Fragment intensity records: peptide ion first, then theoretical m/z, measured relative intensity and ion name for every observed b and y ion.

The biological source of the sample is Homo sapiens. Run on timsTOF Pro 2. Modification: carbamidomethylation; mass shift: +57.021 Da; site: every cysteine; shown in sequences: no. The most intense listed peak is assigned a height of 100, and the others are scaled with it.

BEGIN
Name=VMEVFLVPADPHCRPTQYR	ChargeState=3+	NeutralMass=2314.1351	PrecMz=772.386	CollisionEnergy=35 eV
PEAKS
360.1588; 67 (b3)
459.2272; 26 (b4)
606.2956; 35 (b5)
607.7960; 41 (y9++)
664.3413; 23 (y5)
700.8281; 30 (y11++)
719.3796; 27 (b6)
749.3544; 57 (y12++)
798.8886; 100 (y13++)
818.4481; 68 (b7)
820.4424; 30 (y6)
855.4307; 52 (y14++)
915.5009; 21 (b8)
928.9648; 42 (y15++)
978.4991; 26 (y16++)
980.4731; 23 (y7)
1043.0204; 28 (y17++)
END

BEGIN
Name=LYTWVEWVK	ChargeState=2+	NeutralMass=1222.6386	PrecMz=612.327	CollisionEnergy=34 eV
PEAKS
277.1547; 43 (b2)
378.2024; 35 (b3)
561.3031; 41 (y4)
660.3715; 53 (y5)
846.4509; 58 (y6)
947.4985; 100 (y7)
1077.5404; 18 (b8)
1110.5619; 32 (y8)
END

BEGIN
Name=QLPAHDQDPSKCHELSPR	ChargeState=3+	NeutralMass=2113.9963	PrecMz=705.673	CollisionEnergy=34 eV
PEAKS
242.1499; 54 (b2)
472.2878; 54 (y4)
605.8035; 77 (y10++)
662.3256; 32 (b6)
663.3170; 100 (y11++)
738.3893; 62 (y6)
757.8439; 65 (b13++)
784.8597; 61 (y13++)
853.3892; 55 (y14++)
898.4200; 30 (y7)
905.4112; 42 (b8)
937.4341; 100 (y16++)
993.9761; 61 (y17++)
1113.5470; 26 (y9)
END

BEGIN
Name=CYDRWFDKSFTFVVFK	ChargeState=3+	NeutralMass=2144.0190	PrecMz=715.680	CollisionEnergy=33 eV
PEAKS
294.1812; 47 (y2)
393.2496; 36 (y3)
522.2056; 51 (b7++)
551.8184; 96 (y9++)
586.2531; 79 (b8++)
595.2293; 40 (b4)
609.3319; 100 (y10++)
629.7691; 58 (b9++)
639.3865; 57 (y5)
703.3033; 16 (b10++)
740.4341; 51 (y6)
781.3086; 28 (b5)
827.3614; 46 (b12++)
876.8956; 46 (b13++)
887.5026; 47 (y7)
911.4698; 39 (y14++)
926.4298; 79 (b14++)
928.3770; 60 (b6)
974.5346; 43 (y8)
993.0015; 58 (y15++)
1043.4039; 33 (b7)
1102.6295; 29 (y9)
1217.6565; 36 (y10)
1258.5310; 58 (b9)
END

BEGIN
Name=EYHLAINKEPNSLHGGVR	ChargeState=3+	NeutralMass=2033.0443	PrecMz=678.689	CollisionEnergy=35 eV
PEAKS
331.2088; 45 (y3)
388.2303; 56 (y4)
430.1721; 94 (b3)
468.7541; 78 (y9++)
525.2892; 100 (y5)
533.2755; 87 (y10++)
543.2562; 50 (b4)
549.7825; 92 (b9++)
597.3229; 60 (y11++)
598.3090; 77 (b10++)
614.2933; 10 (b5)
638.3733; 69 (y6)
654.3444; 47 (y12++)
710.8864; 27 (y13++)
725.4053; 41 (y7)
727.3774; 29 (b6)
746.4050; 89 (y14++)
802.9470; 91 (y15++)
823.9179; 88 (b14++)
839.4482; 50 (y8)
841.4203; 19 (b7)
871.4764; 88 (y16++)
936.5010; 88 (y9)
969.5153; 53 (b8)
1065.5436; 40 (y10)
1098.5579; 57 (b9)
1193.6385; 27 (y11)
1307.6815; 35 (y12)
1309.6536; 52 (b11)
END

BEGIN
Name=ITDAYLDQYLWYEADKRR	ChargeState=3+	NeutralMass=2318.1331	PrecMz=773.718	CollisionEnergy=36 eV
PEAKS
401.2031; 36 (b4)
469.2462; 76 (y7++)
564.2664; 79 (b5)
618.8278; 50 (y9++)
645.3791; 17 (y5)
677.3505; 19 (b6)
700.3595; 40 (y10++)
764.3888; 56 (y11++)
774.4217; 48 (y6)
821.9023; 63 (y12++)
878.4443; 67 (y13++)
959.9760; 58 (y14++)
995.4945; 58 (y15++)
1053.0079; 100 (y16++)
1103.5319; 47 (y17++)
END

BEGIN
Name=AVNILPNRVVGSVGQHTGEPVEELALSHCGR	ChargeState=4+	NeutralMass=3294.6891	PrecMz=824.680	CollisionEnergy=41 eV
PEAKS
285.1557; 63 (b3)
365.1767; 68 (y6++)
392.1711; 42 (y3)
398.2398; 41 (b4)
511.3239; 28 (b5)
529.2300; 66 (y4)
586.2798; 98 (y10++)
616.2620; 41 (y5)
729.3461; 48 (y6)
777.3725; 100 (y14++)
800.3832; 95 (y7)
821.4628; 74 (b16++)
827.8963; 64 (y15++)
896.4258; 74 (y16++)
965.0187; 66 (b19++)
977.5891; 35 (b9)
1042.5099; 33 (y9)
1063.0792; 30 (b21++)
1076.6575; 75 (b10)
1192.1218; 32 (b23++)
1284.1825; 58 (b25++)
1340.7245; 65 (b26++)
END

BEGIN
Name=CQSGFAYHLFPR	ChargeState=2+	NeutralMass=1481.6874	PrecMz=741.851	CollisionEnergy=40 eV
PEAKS
272.1717; 39 (y2)
289.0965; 34 (b2)
376.1285; 55 (b3)
419.2401; 61 (y3)
433.1500; 52 (b4)
532.3242; 100 (y4)
651.2555; 40 (b6)
669.3831; 79 (y5)
814.3188; 8 (b7)
832.4464; 56 (y6)
903.4835; 57 (y7)
951.3777; 57 (b8)
1050.5520; 40 (y8)
1064.4618; 23 (b9)
1107.5735; 43 (y9)
1194.6055; 71 (y10)
1211.5303; 54 (b10)
1322.6641; 54 (y11)
END

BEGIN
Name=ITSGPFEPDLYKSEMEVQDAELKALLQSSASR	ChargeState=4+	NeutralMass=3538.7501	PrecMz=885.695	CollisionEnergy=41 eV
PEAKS
215.1390; 76 (b2)
507.2521; 51 (y5)
530.8091; 85 (y10++)
587.3511; 50 (y11++)
635.3107; 85 (y6)
687.3910; 54 (y13++)
732.3563; 43 (b7)
748.3948; 71 (y7)
808.9338; 73 (y15++)
829.4091; 77 (b8)
858.4680; 36 (y16++)
861.4789; 59 (y8)
912.9216; 33 (b16++)
932.5160; 78 (y9)
988.5095; 75 (y18++)
1026.4851; 100 (b18++)
1053.0308; 88 (y19++)
1060.6110; 29 (y10)
1096.5468; 92 (y20++)
1173.6949; 42 (y11)
1184.0385; 53 (b21++)
1220.5834; 38 (b11)
1240.5806; 65 (b22++)
1242.1260; 28 (y22++)
1404.7079; 62 (y25++)
END

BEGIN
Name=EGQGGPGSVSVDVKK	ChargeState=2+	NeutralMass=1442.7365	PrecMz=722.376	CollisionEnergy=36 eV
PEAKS
315.1299; 52 (b3)
489.3031; 73 (y4)
675.4036; 42 (y6)
774.4720; 26 (y7)
861.5040; 78 (y8)
918.5255; 61 (y9)
955.4479; 41 (b11)
1015.5782; 100 (y10)
1070.4749; 85 (b12)
1072.5997; 37 (y11)
1129.6212; 40 (y12)
1169.5433; 25 (b13)
END

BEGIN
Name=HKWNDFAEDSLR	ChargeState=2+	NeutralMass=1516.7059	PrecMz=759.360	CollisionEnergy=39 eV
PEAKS
266.1612; 37 (b2)
619.3046; 51 (y5)
681.3104; 42 (b5)
690.3417; 59 (y6)
837.4101; 63 (y7)
899.4158; 100 (b7)
952.4371; 42 (y8)
1028.4585; 27 (b8)
1066.4800; 24 (y9)
1143.4854; 38 (b9)
1230.5175; 23 (b10)
1252.5593; 58 (y10)
1343.6014; 26 (b11)
END

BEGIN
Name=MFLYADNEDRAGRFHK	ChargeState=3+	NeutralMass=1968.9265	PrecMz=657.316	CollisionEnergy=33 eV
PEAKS
279.1162; 52 (b2)
392.2002; 25 (b3)
436.2541; 7 (y7++)
493.7676; 60 (y8++)
615.3104; 67 (y10++)
672.8238; 59 (y11++)
708.3423; 71 (y12++)
741.3276; 51 (b6)
789.8740; 71 (y13++)
846.4161; 100 (y14++)
871.5009; 43 (y7)
919.9503; 88 (y15++)
END

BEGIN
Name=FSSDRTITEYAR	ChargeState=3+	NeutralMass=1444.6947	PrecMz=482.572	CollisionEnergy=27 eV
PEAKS
409.2194; 30 (y3)
505.2749; 24 (y8++)
538.2620; 24 (y4)
562.7884; 42 (y9++)
593.2678; 25 (b5)
606.3044; 60 (y10++)
639.3097; 25 (y5)
649.8204; 100 (y11++)
694.3155; 20 (b6)
752.3937; 4 (y6)
807.3995; 26 (b7)
908.4472; 21 (b8)
1037.4899; 12 (b9)
END